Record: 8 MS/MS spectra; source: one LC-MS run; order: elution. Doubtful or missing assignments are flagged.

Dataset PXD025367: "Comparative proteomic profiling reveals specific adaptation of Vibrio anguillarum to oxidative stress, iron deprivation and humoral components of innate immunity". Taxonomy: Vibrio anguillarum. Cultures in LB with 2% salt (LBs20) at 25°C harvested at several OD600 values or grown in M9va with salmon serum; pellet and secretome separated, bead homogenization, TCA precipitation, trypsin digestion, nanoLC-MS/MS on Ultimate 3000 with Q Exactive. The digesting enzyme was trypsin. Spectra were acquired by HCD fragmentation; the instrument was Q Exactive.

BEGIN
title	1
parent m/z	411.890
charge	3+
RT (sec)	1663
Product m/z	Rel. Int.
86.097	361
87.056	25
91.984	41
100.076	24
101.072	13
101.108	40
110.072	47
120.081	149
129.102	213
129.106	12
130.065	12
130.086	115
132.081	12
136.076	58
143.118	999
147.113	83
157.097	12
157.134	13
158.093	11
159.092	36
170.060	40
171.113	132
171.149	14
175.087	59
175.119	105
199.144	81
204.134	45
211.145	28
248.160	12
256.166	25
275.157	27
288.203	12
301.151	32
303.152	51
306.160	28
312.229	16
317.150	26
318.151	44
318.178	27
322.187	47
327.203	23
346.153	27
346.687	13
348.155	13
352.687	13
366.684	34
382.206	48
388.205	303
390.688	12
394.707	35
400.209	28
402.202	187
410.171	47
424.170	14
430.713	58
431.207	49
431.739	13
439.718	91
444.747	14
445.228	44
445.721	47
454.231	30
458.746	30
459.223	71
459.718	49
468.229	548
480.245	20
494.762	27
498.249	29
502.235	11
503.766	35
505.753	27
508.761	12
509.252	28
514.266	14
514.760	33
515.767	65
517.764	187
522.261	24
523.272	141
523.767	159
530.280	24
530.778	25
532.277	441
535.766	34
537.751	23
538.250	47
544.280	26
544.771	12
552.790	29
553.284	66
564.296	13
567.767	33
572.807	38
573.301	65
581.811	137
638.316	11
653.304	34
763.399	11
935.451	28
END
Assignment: AVGVVIPELNGK with a calcium ion in place of two protons (+37.947 Da) (unlocalised), probable
Fragment ions: 143.118 = a2+, 532.277 = y10++, 86.097 = imm. L/I, 129.102 = y1-H2O+, 523.767 = y10-NH3++, 523.272 = y10-H2O++, 581.811 = y11++, 171.113 = b2+, 130.086 = y1-NH3+, 147.113 = y1+, 199.144 = int(VV), 573.301 = y11-NH3++, 445.721 = y8-NH3++, 204.134 = y2+, 445.228 = y8-H2O++, 101.108 = imm. K, 572.807 = y11-H2O++, 503.766 = y9++, 301.151 = y3-NH3+, 454.231 = y8++, 211.145 = int(IP), 494.762 = y9-H2O++, 318.178 = y3+, 87.056 = imm. N, 256.166 = int(VGV), 327.203 = b4+, 312.229 = int(VVI), 171.149 = int(VV-CO), 348.155 = y6++, 157.097 = int(VG)

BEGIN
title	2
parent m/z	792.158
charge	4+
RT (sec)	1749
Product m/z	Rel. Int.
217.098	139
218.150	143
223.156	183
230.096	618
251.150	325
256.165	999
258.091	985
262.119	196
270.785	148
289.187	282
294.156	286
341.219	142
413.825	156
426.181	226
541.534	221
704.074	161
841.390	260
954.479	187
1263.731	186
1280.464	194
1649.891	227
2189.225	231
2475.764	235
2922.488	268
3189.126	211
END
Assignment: ALAAALM[+15.9949]TFC[+57.0215]GAVTFSAHAITIEQAWQAAK, uncertain
Fragment ions: 256.165 = b3+, 289.187 = y3+, 954.479 = b19++, 218.150 = y2+

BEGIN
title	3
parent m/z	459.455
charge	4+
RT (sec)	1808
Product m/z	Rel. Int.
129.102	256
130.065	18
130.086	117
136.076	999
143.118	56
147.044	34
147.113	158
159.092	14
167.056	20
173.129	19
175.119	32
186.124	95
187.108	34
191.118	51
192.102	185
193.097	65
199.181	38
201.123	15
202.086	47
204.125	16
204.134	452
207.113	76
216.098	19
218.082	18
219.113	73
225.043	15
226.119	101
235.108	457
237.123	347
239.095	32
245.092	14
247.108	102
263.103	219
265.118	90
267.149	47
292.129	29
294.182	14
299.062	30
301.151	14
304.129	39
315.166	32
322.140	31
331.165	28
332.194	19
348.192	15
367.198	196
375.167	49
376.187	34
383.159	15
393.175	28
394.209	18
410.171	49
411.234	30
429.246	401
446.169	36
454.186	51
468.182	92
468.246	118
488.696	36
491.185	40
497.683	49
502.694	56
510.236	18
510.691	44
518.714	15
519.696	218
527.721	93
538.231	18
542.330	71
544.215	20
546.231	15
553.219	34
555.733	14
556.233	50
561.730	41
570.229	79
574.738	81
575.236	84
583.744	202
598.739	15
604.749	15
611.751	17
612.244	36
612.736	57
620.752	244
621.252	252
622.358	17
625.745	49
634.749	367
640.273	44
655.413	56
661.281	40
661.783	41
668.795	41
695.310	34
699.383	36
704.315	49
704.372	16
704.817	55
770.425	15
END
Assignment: YTYAGIGGNFGEVTYGK with a calcium ion in place of two protons (+37.947 Da) (unlocalised), probable
Fragment ions: 136.076 = imm. Y, 204.134 = y2+, 237.123 = a2+, 129.102 = y1-H2O+, 583.744 = y11++, 367.198 = y3+, 147.113 = y1+, 468.246 = y4+, 130.086 = y1-NH3+, 247.108 = b2-H2O+, 186.124 = y2-H2O+, 265.118 = b2+, 575.236 = y11-H2O++ M+1, 574.738 = y11-H2O++, 704.817 = y14++ M+1, 410.171 = b3-H2O+, 704.315 = y14++, 668.795 = y13++, 304.129 = int(TYG-H2O), 695.310 = y14-H2O++, 187.108 = y2-NH3+, 322.140 = int(TYG), 292.129 = int(YAG), 393.175 = int(TYAG), 538.231 = b5-H2O+, 546.231 = y10-H2O++

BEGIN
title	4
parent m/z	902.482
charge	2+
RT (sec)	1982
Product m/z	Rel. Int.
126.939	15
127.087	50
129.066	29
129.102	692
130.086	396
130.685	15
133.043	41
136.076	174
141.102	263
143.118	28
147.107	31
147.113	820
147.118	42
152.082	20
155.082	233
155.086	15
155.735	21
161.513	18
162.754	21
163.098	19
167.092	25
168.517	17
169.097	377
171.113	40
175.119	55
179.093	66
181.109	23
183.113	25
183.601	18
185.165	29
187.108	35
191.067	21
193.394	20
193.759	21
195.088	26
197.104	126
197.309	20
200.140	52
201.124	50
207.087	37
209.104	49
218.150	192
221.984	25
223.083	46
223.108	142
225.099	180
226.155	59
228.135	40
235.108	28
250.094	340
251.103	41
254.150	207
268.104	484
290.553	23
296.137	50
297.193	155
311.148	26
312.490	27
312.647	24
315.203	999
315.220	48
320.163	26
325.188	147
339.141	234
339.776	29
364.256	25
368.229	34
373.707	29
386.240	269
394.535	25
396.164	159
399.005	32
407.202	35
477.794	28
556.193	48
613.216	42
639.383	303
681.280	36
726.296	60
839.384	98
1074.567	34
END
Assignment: [+43.0058]-SHAGC[+57.0215]GLILGGVPGVAPAK, uncertain; alternatively [+43.0058]-SHAGC[+57.0215]GLLLGGVPGVAPAK, uncertain
The sequence fits with Ile and with Leu.
Fragment ions under the best match: 315.203 = y3+, 147.113 = y1+, 129.102 = y1-H2O+, 268.104 = b2+, 130.086 = y1-NH3+, 169.097 = int(AP), 250.094 = b2-H2O+, 639.383 = y7+, 386.240 = y4+, 141.102 = int(AP-CO), 339.141 = b3+, 155.082 = int(PG), 254.150 = int(GVP), 218.150 = y2+, 396.164 = b4+, 297.193 = y3-H2O+, 325.188 = int(PGVA), 839.384 = b8+, 726.296 = b7+, 200.140 = y2-H2O+, 201.124 = y2-NH3+, 127.087 = int(PG-CO), 209.104 = int(HA), 556.193 = b5+, 613.216 = b6+, 133.043 = imm. C(cam), 228.135 = int(LGG), 171.113 = int(GL), 368.229 = y4-H2O+, 129.066 = int(AG), 143.118 = int(GL-CO), 311.148 = a3+, 181.109 = int(HA-CO)

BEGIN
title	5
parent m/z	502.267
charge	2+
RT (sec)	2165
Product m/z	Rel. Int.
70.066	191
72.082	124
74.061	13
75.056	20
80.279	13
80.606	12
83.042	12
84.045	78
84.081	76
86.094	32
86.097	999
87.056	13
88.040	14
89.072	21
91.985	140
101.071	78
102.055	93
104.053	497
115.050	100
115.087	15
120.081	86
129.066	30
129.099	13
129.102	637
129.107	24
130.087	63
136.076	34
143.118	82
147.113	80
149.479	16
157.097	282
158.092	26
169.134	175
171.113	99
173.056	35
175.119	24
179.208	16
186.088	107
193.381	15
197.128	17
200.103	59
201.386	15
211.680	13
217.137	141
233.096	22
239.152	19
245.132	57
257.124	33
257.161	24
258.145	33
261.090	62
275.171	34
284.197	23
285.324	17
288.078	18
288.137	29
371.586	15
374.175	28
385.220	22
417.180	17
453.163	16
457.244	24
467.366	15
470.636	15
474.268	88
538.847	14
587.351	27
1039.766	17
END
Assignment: [+43.0058]-LMEIAQQK, probable
Modifications: carbamylation on the N-terminus
Bond coverage: 6 of 7
Residues whose order the peaks leave open: A5-Q6
Fragment ions: 86.097 = imm. L/I, 129.102 = a1+, 104.053 = imm. M, 157.097 = b1+, 102.055 = imm. E, 474.268 = y4+, 147.113 = y1+, 84.045 = imm. E-H2O, 101.071 = imm. Q, 84.081 = imm. K-NH3, 130.087 = y1-NH3+, 261.090 = int(ME), 200.103 = int(AQ), 275.171 = y2+, 258.145 = y2-NH3+, 257.124 = int(QQ), 288.137 = b2+, 374.175 = int(MEI), 587.351 = y5+, 457.244 = y4-NH3+, 257.161 = y2-H2O+, 385.220 = y3-H2O+, 233.096 = int(ME-CO), 417.180 = b3+

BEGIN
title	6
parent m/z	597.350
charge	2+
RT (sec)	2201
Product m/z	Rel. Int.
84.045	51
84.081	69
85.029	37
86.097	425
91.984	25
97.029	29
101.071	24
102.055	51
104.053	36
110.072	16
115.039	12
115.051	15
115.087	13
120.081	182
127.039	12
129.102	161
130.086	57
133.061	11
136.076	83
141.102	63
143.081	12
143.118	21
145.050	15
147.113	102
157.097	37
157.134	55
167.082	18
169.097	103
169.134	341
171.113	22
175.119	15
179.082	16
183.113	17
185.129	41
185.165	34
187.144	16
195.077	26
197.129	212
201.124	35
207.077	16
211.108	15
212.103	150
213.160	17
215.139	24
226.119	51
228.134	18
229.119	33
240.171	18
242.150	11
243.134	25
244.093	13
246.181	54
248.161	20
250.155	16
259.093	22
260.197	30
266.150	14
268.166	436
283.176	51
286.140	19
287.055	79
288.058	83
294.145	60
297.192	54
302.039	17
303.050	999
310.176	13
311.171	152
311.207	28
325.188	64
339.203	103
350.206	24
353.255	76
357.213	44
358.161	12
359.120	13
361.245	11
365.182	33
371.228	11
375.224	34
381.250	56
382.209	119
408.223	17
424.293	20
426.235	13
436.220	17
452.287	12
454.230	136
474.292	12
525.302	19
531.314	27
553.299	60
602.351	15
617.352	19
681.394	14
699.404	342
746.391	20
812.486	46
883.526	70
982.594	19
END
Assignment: [+43.0058]-APVAIPAGVEVK, probable
Modifications: carbamylation on the N-terminus
Bond coverage: 11 of 11
Residues whose order the peaks leave open: none
Fragment ions: 268.166 = int(PVA), 86.097 = imm. L/I, 699.404 = y7+, 129.102 = y1-H2O+, 311.171 = b3+, 212.103 = b2+, 454.230 = int(PAGVE), 382.209 = b4+, 339.203 = int(IPAG), 147.113 = y1+, 883.526 = y9+, 84.081 = imm. K-NH3, 325.188 = int(PAGV), 553.299 = int(PAGVEV), 130.086 = y1-NH3+, 381.250 = int(PVAI), 246.181 = y2+, 84.045 = imm. E-H2O, 283.176 = a3+, 226.119 = int(PAG), 102.055 = imm. E, 812.486 = y8+, 357.213 = y3-H2O+, 375.224 = y3+, 531.314 = y5+, 350.206 = y7++, 286.140 = int(GVE), 982.594 = y10+, 228.134 = int(AGV), 115.051 = b1+, 602.351 = y6+, 681.394 = y7-H2O+, 474.292 = y4+

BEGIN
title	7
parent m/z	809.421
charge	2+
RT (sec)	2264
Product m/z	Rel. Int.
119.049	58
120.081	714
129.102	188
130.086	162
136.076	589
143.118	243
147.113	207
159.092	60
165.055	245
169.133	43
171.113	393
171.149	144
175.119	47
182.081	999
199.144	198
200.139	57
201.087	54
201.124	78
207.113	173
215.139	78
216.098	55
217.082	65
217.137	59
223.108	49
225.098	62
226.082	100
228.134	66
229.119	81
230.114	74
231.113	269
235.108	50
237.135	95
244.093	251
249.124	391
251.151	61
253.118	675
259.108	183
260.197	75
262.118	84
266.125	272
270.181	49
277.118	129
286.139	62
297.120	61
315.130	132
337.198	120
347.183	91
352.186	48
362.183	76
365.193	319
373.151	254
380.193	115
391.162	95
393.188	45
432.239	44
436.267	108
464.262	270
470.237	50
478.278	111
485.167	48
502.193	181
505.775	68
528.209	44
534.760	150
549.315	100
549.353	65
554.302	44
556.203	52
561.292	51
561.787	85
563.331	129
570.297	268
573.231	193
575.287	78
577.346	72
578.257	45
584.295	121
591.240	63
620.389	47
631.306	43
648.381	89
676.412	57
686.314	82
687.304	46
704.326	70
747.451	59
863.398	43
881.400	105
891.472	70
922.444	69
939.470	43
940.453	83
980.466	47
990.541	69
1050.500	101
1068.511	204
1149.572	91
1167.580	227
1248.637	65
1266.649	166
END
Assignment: EFNEALVHQVVVAY, secure
Modifications: none
Bond coverage: 10 of 13
Peptide ends: one end was not made by the enzyme
Residues whose order the peaks leave open: E1-F2, E4-A5, V7-H8
Fragment ions: 182.081 = y1+, 120.081 = imm. F, 253.118 = y2+, 136.076 = imm. Y, 171.113 = int(VA), 249.124 = a2+, 365.193 = int(VHQ), 266.125 = int(HQ), 464.262 = int(VHQV), 373.151 = b3-H2O+, 244.093 = int(NE), 143.118 = int(VA-CO), 1167.580 = b10+, 1068.511 = b9+, 199.144 = int(VV), 573.231 = b5-H2O+, 259.108 = b2-H2O+, 502.193 = b4-H2O+, 1266.649 = b11+, 534.760 = b9++, 171.149 = int(VV-CO), 315.130 = int(NEA), 277.118 = b2+, 584.295 = b10++, 478.278 = int(LVHQ), 1050.500 = b9-H2O+, 226.082 = int(NE-H2O), 237.135 = int(VH), 391.162 = b3+, 1149.572 = b10-H2O+, 262.118 = int(FN), 940.453 = b8+, 686.314 = b6-H2O+, 575.287 = b10-H2O++, 704.326 = b6+, 922.444 = b8-H2O+, 228.134 = int(QV), 1248.637 = b11-H2O+, 591.240 = b5+, 297.120 = int(NEA-H2O), 200.139 = int(QV-CO), 216.098 = int(NE-CO), 201.087 = int(EA), 235.108 = y2-H2O+, 270.181 = int(VVA), 352.186 = y3+, 687.304 = b6-NH3+

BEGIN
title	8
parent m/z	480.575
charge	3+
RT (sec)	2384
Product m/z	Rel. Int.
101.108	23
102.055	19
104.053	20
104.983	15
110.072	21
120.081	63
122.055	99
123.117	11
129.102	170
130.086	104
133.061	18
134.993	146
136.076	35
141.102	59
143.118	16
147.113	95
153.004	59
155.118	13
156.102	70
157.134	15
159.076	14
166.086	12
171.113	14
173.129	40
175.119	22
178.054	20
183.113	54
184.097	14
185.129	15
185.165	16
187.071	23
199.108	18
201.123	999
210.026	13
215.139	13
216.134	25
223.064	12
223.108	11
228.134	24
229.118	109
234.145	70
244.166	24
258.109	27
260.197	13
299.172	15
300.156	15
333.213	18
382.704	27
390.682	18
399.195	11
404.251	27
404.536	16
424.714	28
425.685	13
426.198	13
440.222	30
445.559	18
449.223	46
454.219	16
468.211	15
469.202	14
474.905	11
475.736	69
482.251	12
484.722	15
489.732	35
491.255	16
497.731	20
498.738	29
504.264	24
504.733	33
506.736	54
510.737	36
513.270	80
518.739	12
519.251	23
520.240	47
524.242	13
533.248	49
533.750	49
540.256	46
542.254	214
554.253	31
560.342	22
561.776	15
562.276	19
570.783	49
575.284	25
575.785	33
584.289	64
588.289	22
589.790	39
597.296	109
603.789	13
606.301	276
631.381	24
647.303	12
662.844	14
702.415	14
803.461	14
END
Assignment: DIADAITAAGVAVSK and a calcium ion in place of two protons (+37.947 Da), position not fixed by the fragments, probable
Fragment ions: 201.123 = a2+, 606.301 = y13++, 129.102 = y1-H2O+, 229.118 = b2+, 597.296 = y13-H2O++, 130.086 = y1-NH3+, 147.113 = y1+, 234.145 = y2+, 570.783 = y12++, 404.251 = y4+, 216.134 = y2-H2O+, 228.134 = int(AGV), 631.381 = y7+, 101.108 = imm. K, 560.342 = y6+, 562.276 = y12-H2O++ M+1, 333.213 = y3+, 404.536 = y13+++, 143.118 = int(VA-CO), 299.172 = int(AAGV), 185.129 = int(IA), 157.134 = int(IA-CO), 561.776 = y12-H2O++, 300.156 = b3+, 702.415 = y8+, 803.461 = y9+, 662.844 = y14++, 171.113 = int(VA), 215.139 = int(IT)